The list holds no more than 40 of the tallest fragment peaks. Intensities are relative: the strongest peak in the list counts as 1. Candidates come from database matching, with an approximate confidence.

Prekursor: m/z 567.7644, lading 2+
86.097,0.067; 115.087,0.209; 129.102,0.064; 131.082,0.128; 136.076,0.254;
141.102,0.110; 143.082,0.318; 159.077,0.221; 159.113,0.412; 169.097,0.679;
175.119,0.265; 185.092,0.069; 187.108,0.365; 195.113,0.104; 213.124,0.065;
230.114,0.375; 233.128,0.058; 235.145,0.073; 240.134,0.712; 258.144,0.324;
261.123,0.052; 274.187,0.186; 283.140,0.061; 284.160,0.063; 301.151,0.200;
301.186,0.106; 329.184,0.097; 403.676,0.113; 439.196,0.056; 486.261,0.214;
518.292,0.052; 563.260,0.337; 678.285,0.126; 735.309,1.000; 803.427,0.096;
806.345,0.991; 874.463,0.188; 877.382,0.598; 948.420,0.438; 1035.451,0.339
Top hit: VSAAAGDC[Carbamidomethyl]EVR, 99%
Modified residues: carbamidomethylation on C8
Monoisotopic mass: 1133.5135 Da
Precursor error: +0.6 ppm
Share of listed intensity explained: 84%
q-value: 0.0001
Protein match: Type IV major pilin protein PilA (pilA, Q59589)
Position in protein: 90-100
Taxon: Myxococcus xanthus
Precursor neutral mass: 1133.514 Da
Assigned peaks:
86.097,0.067 "unassigned"; 115.087,0.209 "internal AA-CO"; 129.102,0.064 "unassigned"; 131.082,0.128 "internal SA-CO"; 136.076,0.254 "unassigned";
141.102,0.110 "unassigned"; 143.082,0.318 "internal AA"; 159.077,0.221 "internal SA"; 159.113,0.412 "a2"; 169.097,0.679 "b2-H2O";
175.119,0.265 "y1"; 185.092,0.069 "unassigned"; 187.108,0.365 "b2"; 195.113,0.104 "unassigned"; 213.124,0.065 "unassigned";
230.114,0.375 "internal SAA"; 233.128,0.058 "unassigned"; 235.145,0.073 "unassigned"; 240.134,0.712 "b3-H2O"; 258.144,0.324 "b3";
261.123,0.052 "unassigned"; 274.187,0.186 "y2"; 283.140,0.061 "unassigned"; 284.160,0.063 "unassigned"; 301.151,0.200 "internal SAAA";
301.186,0.106 "a4"; 329.184,0.097 "b4"; 403.676,0.113 "y7(2+)"; 439.196,0.056 "y8(2+)"; 486.261,0.214 "unassigned";
518.292,0.052 "unassigned"; 563.260,0.337 "y4"; 678.285,0.126 "y5"; 735.309,1.000 "y6"; 803.427,0.096 "unassigned";
806.345,0.991 "y7"; 874.463,0.188 "unassigned"; 877.382,0.598 "y8"; 948.420,0.438 "y9"; 1035.451,0.339 "y10"

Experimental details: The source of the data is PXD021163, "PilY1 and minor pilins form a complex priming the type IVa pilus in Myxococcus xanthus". The biological material was derived from Myxococcus xanthus DK 1622. The sample: strain: DK1622 derivative. Proteins were proteolysed with trypsin. Instrument: Q Exactive.